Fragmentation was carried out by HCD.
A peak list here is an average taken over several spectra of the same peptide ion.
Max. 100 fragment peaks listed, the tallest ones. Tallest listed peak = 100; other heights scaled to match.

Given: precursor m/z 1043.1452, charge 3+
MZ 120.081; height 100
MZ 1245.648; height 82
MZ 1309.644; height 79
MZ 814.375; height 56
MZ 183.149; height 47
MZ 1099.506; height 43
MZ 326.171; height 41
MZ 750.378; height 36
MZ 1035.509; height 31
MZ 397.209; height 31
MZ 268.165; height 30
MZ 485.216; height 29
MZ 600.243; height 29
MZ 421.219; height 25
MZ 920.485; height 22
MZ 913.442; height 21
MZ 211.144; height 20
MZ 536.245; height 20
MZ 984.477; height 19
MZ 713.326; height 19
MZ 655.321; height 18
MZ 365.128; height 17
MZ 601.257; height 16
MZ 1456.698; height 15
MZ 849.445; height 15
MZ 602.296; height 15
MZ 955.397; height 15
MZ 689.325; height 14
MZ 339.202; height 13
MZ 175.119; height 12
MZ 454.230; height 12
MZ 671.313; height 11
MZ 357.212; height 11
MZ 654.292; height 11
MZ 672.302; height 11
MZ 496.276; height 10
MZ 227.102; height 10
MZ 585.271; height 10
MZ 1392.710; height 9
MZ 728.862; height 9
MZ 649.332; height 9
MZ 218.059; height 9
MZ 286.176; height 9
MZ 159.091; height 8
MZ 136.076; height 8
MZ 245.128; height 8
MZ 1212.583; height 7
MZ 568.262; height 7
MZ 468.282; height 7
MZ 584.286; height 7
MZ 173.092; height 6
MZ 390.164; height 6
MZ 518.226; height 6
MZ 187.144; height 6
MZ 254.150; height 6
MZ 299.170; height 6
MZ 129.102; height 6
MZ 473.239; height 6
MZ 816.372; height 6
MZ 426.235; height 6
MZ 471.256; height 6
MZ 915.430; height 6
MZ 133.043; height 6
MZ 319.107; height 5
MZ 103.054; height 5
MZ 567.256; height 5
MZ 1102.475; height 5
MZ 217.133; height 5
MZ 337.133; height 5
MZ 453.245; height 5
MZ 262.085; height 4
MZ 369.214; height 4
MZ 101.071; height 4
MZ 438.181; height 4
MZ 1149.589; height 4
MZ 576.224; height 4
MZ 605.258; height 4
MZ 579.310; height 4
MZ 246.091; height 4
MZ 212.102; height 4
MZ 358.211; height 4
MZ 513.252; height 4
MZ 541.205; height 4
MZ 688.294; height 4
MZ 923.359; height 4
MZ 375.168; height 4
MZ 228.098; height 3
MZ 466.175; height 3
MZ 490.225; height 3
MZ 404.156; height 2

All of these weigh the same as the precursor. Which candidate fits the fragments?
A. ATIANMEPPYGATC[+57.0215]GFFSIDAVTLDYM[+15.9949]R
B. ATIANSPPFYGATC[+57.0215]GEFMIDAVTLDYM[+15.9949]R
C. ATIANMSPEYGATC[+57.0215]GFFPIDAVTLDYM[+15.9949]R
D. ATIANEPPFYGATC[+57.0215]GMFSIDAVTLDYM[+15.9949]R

ATIANMSPEYGATC[+57.0215]GFFPIDAVTLDYM[+15.9949]R (C). Matched b and y ion counts: 14 for A, 15 for B, 20 for C and 13 for D.

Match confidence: confident
Peak labels:
- immonium F, 120.08
- immonium C(cam), 133.04
- immonium Y, 136.08
- b2, 173.09
- y1, 175.12
- int. PI-CO, 183.15
- int. PI, 211.14
- int. FP-CO, 217.13
- int. C[+57.0215]G, 218.06
- int. PE, 227.10
- int. FP, 245.13
- int. NM, 246.09
- int. TC[+57.0215], 262.09
- b3-H2O, 268.17
- b3, 286.18
- int. IAN, 299.17
- int. TC[+57.0215]G, 319.11
- int. PID, 326.17
- b4-H2O, 339.20
- b4, 357.21
- int. FPI, 358.21
- int. C[+57.0215]GF, 365.13
- int. PEY, 390.16
- int. PIDA, 397.21
- int. ANMS, 404.16
- y3-CH4SO, 421.22
- b5-H2O, 453.25
- b5-NH3, 454.23
- int. TC[+57.0215]GF, 466.18
- b5, 471.26
- int. FPID, 473.24
- y3, 485.22
- int. PIDAV, 496.28
- int. PEYGA, 518.23
- y4-CH4SO, 536.25
- b6-H2O, 584.29
- b6-NH3, 585.27
- y4, 600.24
- y4 isotope, 601.26
- b6, 602.30
- y5-CH4SO, 649.33
- y11++, 655.32
- b7-H2O, 671.31
- b7-NH3, 672.30
- b7, 689.33
- y5, 713.33
- y12++, 728.86
- y6-CH4SO, 750.38
- y6, 814.38
- y7-CH4SO, 849.45
- y7, 913.44
- b9, 915.43
- y8-CH4SO, 920.49
- y8, 984.48
- y9-CH4SO, 1035.51
- y9, 1099.51
- y10, 1212.58
- y11-CH4SO, 1245.65
- y11, 1309.64
- y12-CH4SO, 1392.71
- y12, 1456.70